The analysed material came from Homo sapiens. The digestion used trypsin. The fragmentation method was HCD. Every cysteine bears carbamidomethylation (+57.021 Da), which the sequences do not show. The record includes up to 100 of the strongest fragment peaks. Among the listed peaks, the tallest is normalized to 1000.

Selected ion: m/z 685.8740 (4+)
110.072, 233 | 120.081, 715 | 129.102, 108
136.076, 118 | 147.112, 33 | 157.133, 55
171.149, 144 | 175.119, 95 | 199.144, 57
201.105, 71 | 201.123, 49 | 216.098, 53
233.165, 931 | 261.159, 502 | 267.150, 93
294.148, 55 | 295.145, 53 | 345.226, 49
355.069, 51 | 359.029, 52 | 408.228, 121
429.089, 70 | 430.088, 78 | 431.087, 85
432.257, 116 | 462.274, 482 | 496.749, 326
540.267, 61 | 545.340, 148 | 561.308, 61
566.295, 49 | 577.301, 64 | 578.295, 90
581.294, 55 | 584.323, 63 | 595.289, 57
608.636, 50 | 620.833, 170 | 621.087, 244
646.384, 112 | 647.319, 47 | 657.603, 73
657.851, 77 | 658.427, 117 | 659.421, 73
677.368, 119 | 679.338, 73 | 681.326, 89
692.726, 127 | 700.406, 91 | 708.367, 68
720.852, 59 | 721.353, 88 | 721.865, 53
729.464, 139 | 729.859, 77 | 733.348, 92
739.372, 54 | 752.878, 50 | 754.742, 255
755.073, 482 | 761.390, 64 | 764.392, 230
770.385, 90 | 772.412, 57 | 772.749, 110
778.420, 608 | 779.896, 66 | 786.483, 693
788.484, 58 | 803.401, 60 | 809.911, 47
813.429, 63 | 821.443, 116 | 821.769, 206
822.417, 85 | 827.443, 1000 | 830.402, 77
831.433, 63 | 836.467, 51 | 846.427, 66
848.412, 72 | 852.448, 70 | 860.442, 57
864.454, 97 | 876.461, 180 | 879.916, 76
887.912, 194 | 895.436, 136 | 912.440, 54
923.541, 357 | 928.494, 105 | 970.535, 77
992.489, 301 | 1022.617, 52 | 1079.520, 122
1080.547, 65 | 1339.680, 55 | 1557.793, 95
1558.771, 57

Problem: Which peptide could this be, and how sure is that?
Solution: LFFAGEHTIRNYPATVHGALLSGLR
How sure: confident
Alternatives: none

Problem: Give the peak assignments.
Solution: 110.072: imm(H), 120.081: imm(F), 136.076: imm(Y), 175.119: y1, 201.123: internal-TV, 233.165: a2, 261.159: b2, 267.150: internal-FF-CO, 295.145: internal-FF, 345.226: y3, 408.228: b3, 432.257: y4, 462.274: y9++, 545.340: y5, 578.295: b10-NH3++, 620.833: y23++++, 621.087: y23++++ iso1, 646.384: y13++, 647.319: b6-H2O, 657.603: y24++++, 657.851: y24++++ iso1, 658.427: y6, 692.726: y19+++, 729.464: y7, 754.742: y21+++, 755.073: y21+++ iso1, 778.420: y22+++, 786.483: y8, 827.443: y23+++, 876.461: y24+++, 923.541: y9, 1022.617: y10